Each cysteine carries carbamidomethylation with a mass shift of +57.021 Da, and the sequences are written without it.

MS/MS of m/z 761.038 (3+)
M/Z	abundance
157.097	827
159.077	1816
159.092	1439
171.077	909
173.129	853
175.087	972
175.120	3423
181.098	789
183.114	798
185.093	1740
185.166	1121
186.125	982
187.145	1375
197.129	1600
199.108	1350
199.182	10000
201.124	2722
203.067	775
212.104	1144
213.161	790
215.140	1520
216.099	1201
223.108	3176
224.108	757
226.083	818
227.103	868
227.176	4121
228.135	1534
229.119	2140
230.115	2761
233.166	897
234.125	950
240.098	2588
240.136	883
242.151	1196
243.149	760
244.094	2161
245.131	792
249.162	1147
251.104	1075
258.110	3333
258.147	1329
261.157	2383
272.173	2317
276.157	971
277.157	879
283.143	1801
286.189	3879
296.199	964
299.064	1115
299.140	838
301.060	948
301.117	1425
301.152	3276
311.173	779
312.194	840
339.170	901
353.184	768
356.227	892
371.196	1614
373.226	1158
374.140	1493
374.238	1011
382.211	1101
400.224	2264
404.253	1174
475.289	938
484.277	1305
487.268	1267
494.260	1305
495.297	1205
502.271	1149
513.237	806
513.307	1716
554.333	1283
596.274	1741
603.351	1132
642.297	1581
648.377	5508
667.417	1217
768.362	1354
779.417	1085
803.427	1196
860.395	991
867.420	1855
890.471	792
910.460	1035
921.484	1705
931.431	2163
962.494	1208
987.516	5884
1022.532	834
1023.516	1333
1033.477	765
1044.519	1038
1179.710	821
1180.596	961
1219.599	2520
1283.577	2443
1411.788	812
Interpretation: IIEQINEGTPEM(ox)MMPFKEK, 85%
Formula: C99H161N23O32S3
Calculated monoisotopic mass: 2280.0840 Da
Matched intensity: 21%
Cleavages seen: 8 of 18
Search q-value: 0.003
Neutral mass: 2280.092 Da
Matched peaks: 276.157: y2, 404.253: y3, 648.377: y5, 779.417: y6, 910.460: y7, 1283.577: y10, 642.297: y10++, 227.176: b2, 484.277: b4, 258.147: y2-H2O, 1219.599: y10-CH4SO, 199.182: a2

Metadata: The study's record names Candidatus Kuenenia stuttgartensis and Candidatus Brocadia sapporoensis. Bead-beating lysis, TCA precipitation, reduction/alkylation, trypsin digestion, HLB desalting, optional ZIC glycopeptide enrichment or in-gel digestion; nanoLC C18 on Q Exactive Plus, DDA top10 (MS2 17K or 140K resolution). Conditions of this sample: material: enrichment culture biomass. Digestion was done with trypsin. The spectra were recorded with HCD fragmentation.